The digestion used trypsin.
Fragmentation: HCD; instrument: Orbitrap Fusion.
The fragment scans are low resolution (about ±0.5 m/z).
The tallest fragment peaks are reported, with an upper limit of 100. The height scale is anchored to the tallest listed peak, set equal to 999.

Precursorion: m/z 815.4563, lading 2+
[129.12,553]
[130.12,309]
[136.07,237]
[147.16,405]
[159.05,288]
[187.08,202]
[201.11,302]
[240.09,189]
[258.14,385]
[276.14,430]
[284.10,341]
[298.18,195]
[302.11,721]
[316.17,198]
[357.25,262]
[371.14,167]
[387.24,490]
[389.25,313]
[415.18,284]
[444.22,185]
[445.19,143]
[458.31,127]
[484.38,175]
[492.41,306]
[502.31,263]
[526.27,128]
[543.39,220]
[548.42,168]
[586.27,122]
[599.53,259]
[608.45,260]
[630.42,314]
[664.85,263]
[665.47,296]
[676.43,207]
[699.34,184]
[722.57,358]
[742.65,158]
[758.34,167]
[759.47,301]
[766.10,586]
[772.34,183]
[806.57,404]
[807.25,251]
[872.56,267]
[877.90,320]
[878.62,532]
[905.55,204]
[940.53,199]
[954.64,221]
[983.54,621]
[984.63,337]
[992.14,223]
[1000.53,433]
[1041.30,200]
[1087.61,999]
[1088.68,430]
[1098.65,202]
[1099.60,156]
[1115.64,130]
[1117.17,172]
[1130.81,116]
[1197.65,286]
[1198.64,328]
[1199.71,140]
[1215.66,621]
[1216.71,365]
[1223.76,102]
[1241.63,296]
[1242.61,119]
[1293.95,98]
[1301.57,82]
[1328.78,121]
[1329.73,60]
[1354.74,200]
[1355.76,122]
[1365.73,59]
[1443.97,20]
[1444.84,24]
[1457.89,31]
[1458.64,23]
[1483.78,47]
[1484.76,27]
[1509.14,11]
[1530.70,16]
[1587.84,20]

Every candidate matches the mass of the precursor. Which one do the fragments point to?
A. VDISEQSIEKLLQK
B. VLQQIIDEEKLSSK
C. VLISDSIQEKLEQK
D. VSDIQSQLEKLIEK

(D)
Match counts for b and y ions: 14 for A, 6 for B, 6 for C and 26 for D.

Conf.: 99%
Explained peaks: 129.12 = y1-H2O | 147.16 = y1 | 159.05 = a2 | 187.08 = b2 | 258.14 = y2-H2O | 276.14 = y2 | 284.10 = b3-H2O | 302.11 = b3 | 371.14 = y3-H2O | 387.24 = a4 | 389.25 = y3 | 415.18 = b4 | 484.38 = y4-H2O | 502.31 = y4 | 526.27 = b5-NH3 | 543.39 = b5 | 599.53 = y10-H2O++ | 608.45 = y10++ | 630.42 = y5 | 664.85 = y11++ | 722.57 = y12++ | 758.34 = b7 | 759.47 = y6 | 766.10 = y13++ | 806.57 = precursor-H2O++ | 872.56 = y7 | 1000.53 = y8 or b9 | 1087.61 = y9 | 1088.68 = y9 13C | 1197.65 = y10-H2O | 1215.66 = y10 | 1216.71 = y10 13C | 1241.63 = b11 | 1242.61 = b11 13C | 1328.78 = y11 | 1329.73 = y11 13C | 1354.74 = b12 | 1355.76 = b12 13C | 1443.97 = y12 | 1483.78 = b13 | 1484.76 = b13 13C